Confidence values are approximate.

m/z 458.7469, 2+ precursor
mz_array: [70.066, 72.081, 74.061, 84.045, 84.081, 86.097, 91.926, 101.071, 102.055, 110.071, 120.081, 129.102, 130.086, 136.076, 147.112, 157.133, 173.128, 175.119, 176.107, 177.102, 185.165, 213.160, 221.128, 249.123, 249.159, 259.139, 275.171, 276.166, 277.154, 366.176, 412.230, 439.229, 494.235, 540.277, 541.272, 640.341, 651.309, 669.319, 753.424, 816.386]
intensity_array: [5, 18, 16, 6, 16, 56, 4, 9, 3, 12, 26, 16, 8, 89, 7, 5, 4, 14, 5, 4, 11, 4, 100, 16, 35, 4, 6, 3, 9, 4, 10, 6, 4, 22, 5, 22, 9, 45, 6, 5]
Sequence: YLVEHGAK
How sure: 95%
Modifications: none; Formula: C42H65N11O12; Monoisotopic mass: 915.4814 Da; Share of listed intensity explained: 53%; Backbone bonds with an ion: 6 of 7; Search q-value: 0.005; Protein match: Phosphoglycerate kinase (pgk, A3DBQ0); Taxon: Acetivibrio thermocellus; Precursor neutral mass: 915.479 Da; Order not fixed by the main ion series: G6-A7
Peak annotations: immonium V 72.081, immonium E-H2O 84.045, immonium K-NH3 84.081, immonium L/I 86.097, immonium E 102.055, immonium H 110.071, y1-H2O+ 129.102, y1-NH3+ 130.086, immonium Y 136.076, y1+ 147.112, int LV-CO 185.165, int LV 213.160, a2+ 249.159, y3+ 275.171, b2+ 277.154, int VEH 366.176, y4+ 412.230, y5+ 541.272, y6+ 640.341, y7+ 753.424
Another precursor seems to contribute: TFETYTR (2+), giving y1+ 175.119, b2+ 249.123, y2+ 276.166, y3+ 439.229, y4+ 540.277, y5+ 669.319, y6+ 816.386

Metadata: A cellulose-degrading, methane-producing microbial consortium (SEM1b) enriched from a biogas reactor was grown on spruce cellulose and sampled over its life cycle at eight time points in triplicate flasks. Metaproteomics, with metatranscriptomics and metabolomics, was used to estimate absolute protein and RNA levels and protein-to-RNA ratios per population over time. Sample conditions: organism: SEM1b microbial consortium (Ruminiclostridium thermocellum, Coprothermobacter proteolyticus, Methanothermobacter thermautotrophicus and others); material: cells from culture; medium: spruce cellulose medium; time: 13 h. The peptides result from digestion with trypsin. The mass spectrometer used was Q Exactive, with HCD as the fragmentation method.